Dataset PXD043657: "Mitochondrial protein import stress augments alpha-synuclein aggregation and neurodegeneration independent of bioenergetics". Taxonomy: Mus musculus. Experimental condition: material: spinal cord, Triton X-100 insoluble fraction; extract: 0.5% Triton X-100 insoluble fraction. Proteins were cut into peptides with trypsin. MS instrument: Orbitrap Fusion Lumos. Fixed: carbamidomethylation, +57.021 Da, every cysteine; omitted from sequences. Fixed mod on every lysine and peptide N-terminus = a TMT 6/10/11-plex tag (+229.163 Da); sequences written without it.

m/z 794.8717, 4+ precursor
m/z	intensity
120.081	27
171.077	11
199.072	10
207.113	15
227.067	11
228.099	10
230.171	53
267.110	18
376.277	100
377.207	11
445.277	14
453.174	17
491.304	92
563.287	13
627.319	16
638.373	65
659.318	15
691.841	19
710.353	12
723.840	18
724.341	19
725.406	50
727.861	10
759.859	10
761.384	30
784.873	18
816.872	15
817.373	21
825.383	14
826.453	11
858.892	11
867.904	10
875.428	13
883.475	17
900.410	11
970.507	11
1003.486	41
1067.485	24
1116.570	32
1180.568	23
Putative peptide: M(ox)WFDNQIHEADTTEDQSGTSFDK
Confidence: very high, 98%
Chemical formula: C131[13C]8H204N32[15N]2O49S; Theoretical neutral mass: 3175.4446 Da; Precursor mass error: +4.1 ppm; Source protein: Sodium/potassium-transporting ATPase subunit alpha-3 (Atp1a3, Q6PIC6); Protein positions: 381-403; Cleavage: one end was not made by the enzyme; Order not fixed by the main ion series: N5-Q6, A10-D11, T12-Q16
Interpreted peaks: 376.277 [y1], 491.304 [y2], 638.373 [y3], 725.406 [y4], 826.453 [y5], 883.475 [y6], 970.507 [y7], 377.207 [b1], 563.287 [b2], 710.353 [b3], 825.383 [b4], 1067.485 [b6], 1180.568 [b7], 659.318 [b8^2], 723.840 [b9^2], 816.872 [b11^2], 761.384 [b4-CH4SO], 875.428 [b5-CH4SO], 1003.486 [b6-CH4SO], 1116.570 [b7-CH4SO], 267.110 [int HE], 453.174 [int HEAD], 120.081 [imm. F], 230.171 [whole tag], 724.341 [b9^2 M+1], 817.373 [b11^2 M+1]